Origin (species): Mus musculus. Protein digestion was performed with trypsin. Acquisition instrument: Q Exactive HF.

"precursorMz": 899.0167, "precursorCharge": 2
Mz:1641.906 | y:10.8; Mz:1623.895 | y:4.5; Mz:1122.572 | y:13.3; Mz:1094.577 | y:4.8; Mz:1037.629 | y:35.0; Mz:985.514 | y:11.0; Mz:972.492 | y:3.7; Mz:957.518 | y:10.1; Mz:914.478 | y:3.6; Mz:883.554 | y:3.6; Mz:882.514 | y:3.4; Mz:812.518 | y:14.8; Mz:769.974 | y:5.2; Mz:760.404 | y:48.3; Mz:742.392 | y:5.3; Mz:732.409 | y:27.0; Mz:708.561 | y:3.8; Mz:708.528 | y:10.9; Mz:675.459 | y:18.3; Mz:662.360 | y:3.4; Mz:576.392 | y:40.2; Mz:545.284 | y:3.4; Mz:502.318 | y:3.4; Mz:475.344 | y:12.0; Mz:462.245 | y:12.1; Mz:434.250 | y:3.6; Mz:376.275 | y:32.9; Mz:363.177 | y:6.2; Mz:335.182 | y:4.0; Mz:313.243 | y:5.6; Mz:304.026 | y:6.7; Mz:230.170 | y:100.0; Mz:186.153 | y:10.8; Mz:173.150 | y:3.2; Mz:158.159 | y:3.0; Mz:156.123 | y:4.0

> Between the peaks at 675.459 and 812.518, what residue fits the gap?
Taking the difference yields 137.059, in agreement with histidine (H), residue mass 137.059.

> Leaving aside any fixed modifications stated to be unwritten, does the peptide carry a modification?
Yes, it bears a TMT 6/10/11-plex tag on K5 and a TMT 6/10/11-plex tag on K13.

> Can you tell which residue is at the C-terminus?
Lysine, K.

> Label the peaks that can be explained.
* 230.170 = tag ion
* 760.404 = b5
* 576.392 = y3
* 1037.629 = y8
* 376.275 = y1
* 732.409 = a5
* 675.459 = y4
* 812.518 = y5
* 1122.572 = b9
* 462.245 = internal PGAHV
* 475.344 = y2
* 985.514 = b8
* 957.518 = a8
* 363.177 = internal PGAH
* 742.392 = b5-18
* 769.974 = y11^2+
* 1094.577 = a9
* 883.554 = y6
* 914.478 = b7
* 502.318 = internal SGK(+229.16)

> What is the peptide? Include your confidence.
EESGK(+229.16)PGAHVTVK(+229.16)
Estimated confidence: very strong, 99%
Other possibilities: none found

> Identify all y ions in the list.
y1, y2, y3, y4, y5, y6, y8 and y11.

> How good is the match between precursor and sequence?
Calculated m/z 899.0172 implies an error of -0.5 ppm.

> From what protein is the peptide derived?
Heterogeneous nuclear ribonucleoproteins A2/B1 (Hnrnpa2b1, O88569), residues 100 to 112.